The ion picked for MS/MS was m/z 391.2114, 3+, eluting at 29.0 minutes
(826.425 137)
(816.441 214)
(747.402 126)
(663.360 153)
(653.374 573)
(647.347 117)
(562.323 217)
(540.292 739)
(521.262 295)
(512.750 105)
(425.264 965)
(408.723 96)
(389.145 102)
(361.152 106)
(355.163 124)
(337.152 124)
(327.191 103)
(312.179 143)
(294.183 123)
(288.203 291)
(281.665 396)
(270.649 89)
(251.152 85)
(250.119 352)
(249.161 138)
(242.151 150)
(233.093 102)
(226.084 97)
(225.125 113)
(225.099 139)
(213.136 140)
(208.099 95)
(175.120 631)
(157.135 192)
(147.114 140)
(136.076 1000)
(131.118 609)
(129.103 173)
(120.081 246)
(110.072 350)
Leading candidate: LQNYLDHLR
Confidence: firm
Explained intensity: 58%
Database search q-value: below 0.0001
Peaks accounted for: 175.120 y1; 288.203 y2; 425.264 y3; 213.136 y3²⁺; 540.292 y4; 270.649 y4²⁺; 653.374 y5; 327.191 y5²⁺; 816.441 y6; 408.723 y6²⁺; 242.151 b2; 521.262 y8-NH3²⁺; 225.125 b2-NH3; 251.152 internal-HL; 110.072 immonium H; 136.076 immonium Y

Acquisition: Digested with trypsin. The technique used to fragment the peptides was HCD.